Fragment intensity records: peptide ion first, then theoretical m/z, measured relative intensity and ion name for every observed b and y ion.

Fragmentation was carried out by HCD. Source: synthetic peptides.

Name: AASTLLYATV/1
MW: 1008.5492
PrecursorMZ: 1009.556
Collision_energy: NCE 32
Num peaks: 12
143.081 12 b2
219.134 21 y2
230.114 10 b3
290.171 5 y3
331.161 22 b4
444.245 100 b5
453.234 4 y4
557.329 50 b6
566.318 3 y5
720.393 19 b7
791.430 6 b8
892.477 3 b9

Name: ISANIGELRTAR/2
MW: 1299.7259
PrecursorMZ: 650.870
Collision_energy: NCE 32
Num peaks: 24
175.119 94 y1
201.123 40 b2
246.156 12 y2
272.160 10 b3
347.204 24 y3
386.203 75 b4
401.730 14 y7^2
458.272 17 y8^2
499.287 18 b5
503.305 7 y4
515.294 21 y9^2
528.296 1 b10^2
550.812 51 y10^2
594.328 100 y11^2
616.389 35 y5
685.352 6 b7
745.432 4 y6
802.453 39 y7
915.537 8 y8
954.537 10 b9
1029.580 7 y9
1055.584 7 b10
1100.617 7 y10
1126.621 33 b11

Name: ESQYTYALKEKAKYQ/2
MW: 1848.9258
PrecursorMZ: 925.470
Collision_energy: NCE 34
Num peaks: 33
147.076 54 y1
217.082 7 b2
310.140 100 y2
345.140 65 b3
438.235 56 y3
447.756 3 y7^2
504.298 3 y8^2
508.204 24 b4
509.272 35 y4
539.816 7 y9^2
609.251 15 b5
621.348 13 y10^2
637.367 44 y5
671.872 13 y11^2
706.856 3 b12^2
753.404 14 y12^2
766.409 37 y6
770.904 8 b13^2
772.315 6 b6
817.433 4 y13^2
852.436 11 b14^2
860.949 6 y14^2
894.504 48 y7
956.436 4 b8
1007.588 34 y8
1078.625 45 y9
1084.531 3 b9
1213.573 10 b10
1241.689 37 y10
1342.737 41 y11
1412.706 10 b12
1505.800 20 y12
1540.801 6 b13

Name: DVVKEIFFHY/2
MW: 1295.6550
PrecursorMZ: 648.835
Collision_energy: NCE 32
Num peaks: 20
182.081 3 y1
215.103 84 b2
314.171 12 b3
319.140 100 y2
442.266 4 b4
466.208 26 y3
492.253 39 y7^2
541.787 27 y8^2
558.298 16 b9^2
571.309 22 b5
591.321 5 y9^2
613.277 26 y4
684.393 14 b6
726.361 27 y5
831.461 18 b7
855.404 49 y6
978.529 24 b8
983.499 48 y7
1082.567 19 y8
1115.588 1 b9

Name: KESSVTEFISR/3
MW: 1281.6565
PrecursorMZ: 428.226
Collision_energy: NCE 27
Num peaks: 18
175.119 12 y1
188.121 3 y3^2
258.145 6 b2
261.655 11 y4^2
262.151 47 y2
316.666 3 b6^2
345.177 2 b3
375.235 61 y3
376.701 3 y6^2
432.209 19 b4
513.267 12 y9^2
522.303 100 y4
531.277 38 b5
632.325 15 b6
651.346 42 y5
752.394 15 y6
761.368 22 b7
908.436 6 b8

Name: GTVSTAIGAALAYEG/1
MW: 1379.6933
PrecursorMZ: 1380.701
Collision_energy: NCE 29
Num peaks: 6
517.262 62 b6
630.346 43 b7
758.404 73 b9
829.441 100 b10
942.525 42 b11
1013.563 31 b12

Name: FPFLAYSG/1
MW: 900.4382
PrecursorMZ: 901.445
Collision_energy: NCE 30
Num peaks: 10
163.071 5 y2
245.128 100 b2
326.135 10 y3
392.197 79 b3
505.281 45 b4
510.256 6 y5
576.318 51 b5
739.381 17 b6
754.377 6 y7
826.413 8 b7